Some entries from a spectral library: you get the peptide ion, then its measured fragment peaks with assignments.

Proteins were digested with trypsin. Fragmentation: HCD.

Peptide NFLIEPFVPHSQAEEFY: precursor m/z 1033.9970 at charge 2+
Mz:143.117, i:3
Mz:175.086, i:4
Mz:182.081, i:5, annotation:y1
Mz:199.180, i:7, annotation:int(LI-CO)
Mz:217.097, i:4
Mz:217.134, i:4, annotation:int(PF-CO)
Mz:227.175, i:7, annotation:int(LI)
Mz:234.123, i:47, annotation:a2
Mz:235.119, i:11, annotation:int(PH)
Mz:243.133, i:3, annotation:int(IE)
Mz:245.092, i:4, annotation:b2-NH3
Mz:245.129, i:5, annotation:int(PF)
Mz:252.157, i:7
Mz:261.159, i:4, annotation:int(FL)
Mz:262.091, i:4
Mz:262.118, i:57, annotation:b2
Mz:316.165, i:9
Mz:321.203, i:5
Mz:322.154, i:3
Mz:329.149, i:5, annotation:y2
Mz:344.197, i:3, annotation:int(PFV)
Mz:347.208, i:7, annotation:a3
Mz:356.223, i:4
Mz:357.189, i:7, annotation:b3-H2O
Mz:358.177, i:8, annotation:b3-NH3
Mz:375.202, i:100, annotation:b3
Mz:375.251, i:3
Mz:391.161, i:4
Mz:432.195, i:3
Mz:450.209, i:4, annotation:int(PHSQ)
Mz:476.256, i:3
Mz:488.287, i:7, annotation:b4
Mz:504.245, i:4
Mz:521.247, i:5, annotation:int(PHSQA)
Mz:572.305, i:3
Mz:578.308, i:4, annotation:int(PFVPH)
Mz:617.334, i:4, annotation:b5
Mz:650.290, i:8, annotation:int(PHSQAE)
Mz:779.330, i:12
Mz:793.399, i:3
Mz:794.397, i:3
Mz:829.346, i:3
Mz:873.367, i:3, annotation:y7
Mz:926.402, i:8
Mz:993.457, i:4
Mz:994.474, i:3
Mz:1010.426, i:8, annotation:y8
Mz:1089.467, i:7, annotation:y9-H2O
Mz:1107.474, i:27, annotation:y9
Mz:1122.523, i:8
Mz:1206.526, i:4, annotation:y10
Mz:1233.550, i:4
Mz:1251.594, i:3
Mz:1269.591, i:6
Mz:1271.612, i:4
Mz:1450.662, i:28, annotation:y12
Mz:1451.662, i:30, annotation:y12 isotope
Mz:1561.675, i:8, annotation:y13-H2O
Mz:1562.682, i:11, annotation:y13-NH3
Mz:1563.713, i:3
Mz:1579.692, i:6, annotation:y13
Mz:1580.701, i:7, annotation:y13 isotope
Mz:1581.676, i:3
Mz:1693.794, i:6
P(correct): 99%

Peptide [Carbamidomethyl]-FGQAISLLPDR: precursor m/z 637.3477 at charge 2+
Mz:88.075, i:7
Mz:89.059, i:6
Mz:101.070, i:24, annotation:immonium Q
Mz:110.071, i:10
Mz:120.080, i:57, annotation:immonium F
Mz:127.049, i:8
Mz:127.086, i:6
Mz:129.065, i:6
Mz:129.101, i:23
Mz:130.064, i:11
Mz:130.086, i:6
Mz:132.080, i:30
Mz:136.075, i:19
Mz:141.102, i:7
Mz:143.117, i:19
Mz:145.060, i:10
Mz:147.112, i:6
Mz:156.075, i:5
Mz:159.076, i:5
Mz:159.091, i:11
Mz:165.054, i:6
Mz:166.085, i:6
Mz:173.128, i:7, annotation:int(IS-CO)
Mz:175.118, i:46, annotation:y1
Mz:177.101, i:100, annotation:a1
Mz:182.079, i:10
Mz:185.163, i:7
Mz:187.143, i:6
Mz:188.070, i:8
Mz:189.101, i:24
Mz:197.127, i:5
Mz:199.179, i:5
Mz:201.122, i:10, annotation:int(IS)
Mz:212.102, i:7
Mz:213.085, i:6, annotation:int(PD)
Mz:215.137, i:5
Mz:216.096, i:32
Mz:217.097, i:12
Mz:230.112, i:6
Mz:230.147, i:5
Mz:234.122, i:13, annotation:a2
Mz:241.132, i:10
Mz:244.091, i:19
Mz:258.161, i:12
Mz:262.117, i:24, annotation:b2
Mz:279.144, i:9
Mz:286.154, i:7
Mz:345.153, i:16
Mz:370.170, i:11, annotation:y3-NH3
Mz:373.146, i:5, annotation:b3-NH3
Mz:384.149, i:11
Mz:387.196, i:26, annotation:y3
Mz:390.174, i:24, annotation:b3
Mz:416.190, i:8
Mz:452.248, i:7
Mz:461.211, i:21, annotation:b4
Mz:500.280, i:10, annotation:y4
Mz:613.364, i:8, annotation:y5
Mz:671.418, i:9
Mz:700.394, i:29, annotation:y6
Mz:742.454, i:13
Mz:813.478, i:14, annotation:y7
Mz:884.514, i:13, annotation:y8
Mz:1069.592, i:5, annotation:y10
P(correct): 85%